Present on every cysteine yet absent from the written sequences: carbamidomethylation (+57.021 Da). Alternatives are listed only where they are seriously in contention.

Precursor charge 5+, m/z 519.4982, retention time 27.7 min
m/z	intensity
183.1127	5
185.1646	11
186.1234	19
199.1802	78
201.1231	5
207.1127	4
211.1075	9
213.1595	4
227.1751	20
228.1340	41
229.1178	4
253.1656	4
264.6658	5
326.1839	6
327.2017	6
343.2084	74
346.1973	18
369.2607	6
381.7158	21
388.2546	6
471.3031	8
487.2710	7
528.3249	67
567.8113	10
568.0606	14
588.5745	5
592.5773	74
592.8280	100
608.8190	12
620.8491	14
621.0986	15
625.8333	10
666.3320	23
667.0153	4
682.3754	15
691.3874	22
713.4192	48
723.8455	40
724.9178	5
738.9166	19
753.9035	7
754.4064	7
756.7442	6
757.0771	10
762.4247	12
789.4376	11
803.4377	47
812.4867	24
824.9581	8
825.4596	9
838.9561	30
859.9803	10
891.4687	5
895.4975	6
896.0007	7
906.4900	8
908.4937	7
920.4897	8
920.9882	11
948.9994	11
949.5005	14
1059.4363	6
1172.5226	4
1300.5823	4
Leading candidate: LIVIRPQGQEGREILEAYGKPAR
Reliability: very high, 99%
Chemical formula: C115H193N35O33
Theoretical neutral mass: 2592.4500 Da
Precursor mass error: +1.8 ppm
Backbone bonds with an ion: 11 of 22
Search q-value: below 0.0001
Order taken from the database: I4-R5, P6-E10, G11-E13, P21-R23
Explained peaks: 199.18 is a2, 227.18 is b2, 264.67 is y5^2, 326.18 is y3-17, 343.21 is y3, 346.20 is y6^2, 369.26 is VIR internal, 381.72 is y7^2, 471.30 is y4, 487.27 is y13^3, 528.32 is y5, 667.02 is y18^3, 691.39 is y6, 738.92 is b13^2, 756.74 is y20^3, 757.08 is y20^3 isotope, 762.42 is y7, 891.47 is y8

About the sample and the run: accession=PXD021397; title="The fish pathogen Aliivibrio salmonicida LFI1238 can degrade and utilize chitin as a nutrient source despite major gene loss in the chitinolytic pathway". Organism: Aliivibrio salmonicida LFI1238. Cultures in minimal medium with 1% beta-chitin harvested at mid-exponential phase; supernatant, pellet and chitin-bound fractions; BugBuster lysis, TCA precipitation, short SDS-gel cleanup, in-gel trypsin digestion, C18 ZipTip; label-free LC-MS/MS on Q Exactive. Sample conditions: strain: LFI1238; medium: minimal medium with 1% beta-chitin as sole carbon source; time: mid-exponential phase. Proteins were cut into peptides with trypsin. Recorded with HCD fragmentation (instrument: Q Exactive).